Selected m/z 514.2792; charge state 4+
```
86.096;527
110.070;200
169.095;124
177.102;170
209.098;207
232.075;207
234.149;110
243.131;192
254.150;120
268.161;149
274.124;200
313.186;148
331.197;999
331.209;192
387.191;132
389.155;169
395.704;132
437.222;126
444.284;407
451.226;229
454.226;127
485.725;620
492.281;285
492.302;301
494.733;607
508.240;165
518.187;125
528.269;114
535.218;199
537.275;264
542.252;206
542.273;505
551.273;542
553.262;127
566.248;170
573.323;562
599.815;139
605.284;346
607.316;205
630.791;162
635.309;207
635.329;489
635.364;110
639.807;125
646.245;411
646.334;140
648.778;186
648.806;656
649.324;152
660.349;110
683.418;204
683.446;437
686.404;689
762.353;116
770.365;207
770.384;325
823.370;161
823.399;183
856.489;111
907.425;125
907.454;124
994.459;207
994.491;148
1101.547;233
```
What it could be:
1. HALDAHQQSIPAVLEIPSK - 99%
PTMs: none
Elemental formula: C91H148N26O28
Precursor error: -3.9 ppm
Share of listed intensity explained: 44%
Fragment matches:
```
86.096;527 <L/I immonium>
110.070;200 <H immonium>
169.095;124 <unassigned>
177.102;170 <unassigned>
209.098;207 <unassigned>
232.075;207 <unassigned>
234.149;110 <y2>
243.131;192 <unassigned>
254.150;120 <unassigned>
268.161;149 <unassigned>
274.124;200 <unassigned>
313.186;148 <y3-H2O>
331.197;999 <y3>
331.209;192 <unassigned>
387.191;132 <b7^2>
389.155;169 <unassigned>
395.704;132 <unassigned>
437.222;126 <b4>
444.284;407 <y4>
451.226;229 <b8^2>
454.226;127 <unassigned>
485.725;620 <b9-H2O^2>
492.281;285 <unassigned>
492.302;301 <unassigned>
494.733;607 <b9^2>
508.240;165 <unassigned>
518.187;125 <unassigned>
528.269;114 <unassigned>
535.218;199 <unassigned>
537.275;264 <unassigned>
542.252;206 <unassigned>
542.273;505 <b10-H2O^2>
551.273;542 <b10^2>
553.262;127 <unassigned>
566.248;170 <unassigned>
573.323;562 <y5>
599.815;139 <unassigned>
605.284;346 <unassigned>
607.316;205 <unassigned>
630.791;162 <unassigned>
635.309;207 <unassigned>
635.329;489 <b12^2>
635.364;110 <unassigned>
639.807;125 <unassigned>
646.245;411 <unassigned>
646.334;140 <unassigned>
648.778;186 <unassigned>
648.806;656 <unassigned>
649.324;152 <unassigned>
660.349;110 <unassigned>
683.418;204 <unassigned>
683.446;437 <unassigned>
686.404;689 <y6>
762.353;116 <unassigned>
770.365;207 <unassigned>
770.384;325 <unassigned>
823.370;161 <unassigned>
823.399;183 <unassigned>
856.489;111 <unassigned>
907.425;125 <unassigned>
907.454;124 <unassigned>
994.459;207 <unassigned>
994.491;148 <unassigned>
1101.547;233 <b10>
```

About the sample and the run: Species sampled: Homo sapiens. Protease for the digest: trypsin. The peptides were measured on TripleTOF 5600.